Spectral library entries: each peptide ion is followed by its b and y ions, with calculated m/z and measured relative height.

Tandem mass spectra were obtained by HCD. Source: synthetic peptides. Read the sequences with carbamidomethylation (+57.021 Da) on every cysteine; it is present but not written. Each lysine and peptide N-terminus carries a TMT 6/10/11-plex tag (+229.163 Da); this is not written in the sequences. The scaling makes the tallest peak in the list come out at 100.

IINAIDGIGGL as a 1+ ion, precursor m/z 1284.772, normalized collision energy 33
246.145 2 y3
343.254 68 b1
456.338 49 b2
531.277 2 y6
570.381 65 b3
641.418 93 b4
754.502 52 b5
869.529 100 b6
926.551 67 b7
1039.635 42 b8
1096.656 14 b9
1153.678 8 b10

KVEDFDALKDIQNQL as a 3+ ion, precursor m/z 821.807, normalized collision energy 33
132.102 2 y1
260.160 7 y2
294.218 7 b1^2
343.752 6 b2^2
374.203 10 y3
408.273 16 b3^2
465.787 100 b4^2
502.262 4 y4
539.321 10 b5^2
587.428 6 b1
596.834 100 b6^2
615.346 1 y5
632.353 41 b7^2
686.497 2 b2
688.895 16 b8^2
815.539 4 b3
867.524 27 b9^2
925.037 78 b10^2
930.566 11 b4
981.579 34 b11^2
1045.609 37 b12^2
1077.635 2 b5
1087.631 10 y7
1102.630 22 b13^2
1166.659 2 b14^2
1192.661 11 b6
1200.715 4 y8
1263.698 4 b7
1271.752 6 y9
1376.783 2 b8
1386.779 1 y10
1533.847 2 y11

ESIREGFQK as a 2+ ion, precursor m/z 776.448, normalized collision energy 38
359.213 25 b1
376.276 76 y1
446.245 24 b2
504.334 32 y2
553.830 14 y7^2
559.329 20 b3
597.346 100 y8^2
708.424 44 y4
715.430 18 b4
837.467 29 y5
844.473 15 b5
1176.621 27 b8
1193.684 24 y8

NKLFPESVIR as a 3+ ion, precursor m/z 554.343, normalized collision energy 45
175.119 100 y1
288.203 8 y2
344.213 21 b1
351.239 49 b2^2
387.271 5 y3
407.781 41 b3^2
474.303 35 y4
481.315 59 b4^2
529.842 3 b5^2
594.363 34 b6^2
603.346 8 y5
637.879 14 b7^2
687.413 2 b8^2
700.399 42 y6
814.555 8 b3
847.467 17 y7
960.551 11 y8
961.624 9 b4
1187.719 2 b6
1274.751 4 b7

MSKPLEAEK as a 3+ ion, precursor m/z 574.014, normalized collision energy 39
361.211 49 b1
376.276 82 y1
403.254 82 b3^2
448.243 31 b2
451.780 8 b4^2
458.271 5 y6^2
505.318 36 y2
508.322 33 b5^2
572.844 82 b6^2
576.355 87 y3
608.362 23 b7^2
636.900 21 y7^2
672.883 28 b8^2
680.416 41 y8^2
705.398 49 y4
805.501 13 b3
818.482 13 y5
915.535 100 y6
1144.680 5 b6

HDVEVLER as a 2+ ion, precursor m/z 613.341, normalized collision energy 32
175.119 100 y1
304.162 5 y2
355.687 15 b4^2
367.229 27 b1
405.221 10 b5^2
417.246 5 y3
461.763 1 b6^2
482.256 54 b2
516.314 26 y4
526.285 8 b7^2
581.324 12 b3
645.357 5 y5
710.367 37 b4
744.425 35 y6
809.435 23 b5
859.452 17 y7
922.520 9 b6
1051.562 14 b7

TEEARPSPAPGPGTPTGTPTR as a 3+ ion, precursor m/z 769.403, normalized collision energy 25
175.119 12 y1
331.218 4 b1
373.219 5 y3
408.724 25 b5^2
460.260 8 b2
492.759 11 y10^2
500.767 7 b7^2
569.796 37 y12^2
584.812 17 b9^2
589.303 46 b3
633.338 7 b10^2
653.841 4 y14^2
661.849 12 b11^2
729.389 11 y7
789.410 18 b14^2
823.934 5 y17^2
859.453 100 y18^2
888.460 5 b16^2
923.974 18 y19^2
967.495 32 b18^2
984.511 7 y10
988.495 13 y20^2
1066.545 23 b20^2
1138.585 14 y12
1168.616 6 b9
1306.675 5 y14
1490.760 9 y16

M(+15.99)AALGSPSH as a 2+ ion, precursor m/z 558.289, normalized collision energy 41
156.077 100 y1
243.109 13 y2
340.162 18 y3
377.206 4 b1
427.194 2 y4
448.243 8 b2
484.215 2 y5
519.280 17 b3
632.364 6 b4
668.336 1 y7
689.385 11 b5
739.373 2 y8
776.417 10 b6
960.502 2 b8

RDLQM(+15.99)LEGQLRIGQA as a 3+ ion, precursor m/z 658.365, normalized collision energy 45
193.639 17 b1^2
218.114 5 y2
251.153 100 b2^2
275.135 5 y3
307.695 19 b3^2
371.724 77 b4^2
386.271 9 b1
388.219 2 y4
445.242 14 b5^2
486.267 2 y9^2
501.298 19 b2
501.784 3 b6^2
544.320 12 y5
566.305 12 b7^2
594.816 6 b8^2
614.382 32 b3
657.404 18 y6
658.845 4 b9^2
742.441 23 b4
785.463 8 y7
842.484 62 y8
971.527 35 y9
1084.611 14 y10

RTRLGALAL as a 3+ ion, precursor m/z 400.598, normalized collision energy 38
132.102 65 y1
193.639 1 b1^2
203.139 18 y2
322.214 7 b3^2
357.237 1 y7^2
378.756 1 b4^2
407.266 37 b5^2
442.785 100 b6^2
499.327 53 b7^2
534.846 7 b8^2
813.526 2 b5
814.515 2 y8
884.563 4 b6
997.647 1 b7

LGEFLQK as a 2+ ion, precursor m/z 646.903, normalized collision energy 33
343.254 100 b1
376.276 75 y1
400.276 24 b2
504.334 51 y2
529.318 76 b3
617.418 38 y3
676.387 44 b4
764.487 42 y4
789.471 28 b5
917.529 20 b6
950.551 57 y6

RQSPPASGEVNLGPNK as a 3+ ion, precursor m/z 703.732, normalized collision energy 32
294.189 19 y3^2
301.185 1 b3^2
322.700 9 y4^2
376.276 9 y1
379.242 4 y5^2
386.271 2 b1
398.237 3 b5^2
433.756 4 b6^2
436.264 1 y6^2
477.272 4 b7^2
490.319 8 y2
505.783 4 b8^2
570.304 56 b9^2
587.371 43 y3
601.362 5 b3
619.838 32 b10^2
644.393 82 y4
676.860 100 b11^2
733.402 34 b12^2
754.917 4 y13^2
757.477 15 y5
761.912 30 b13^2
866.505 2 b6
867.460 2 b15^2
871.520 15 y6
953.537 2 b7
970.588 3 y7
1010.558 2 b8
1139.601 11 b9
1238.669 4 b10
1352.712 5 b11
1465.796 2 b12
1522.818 3 b13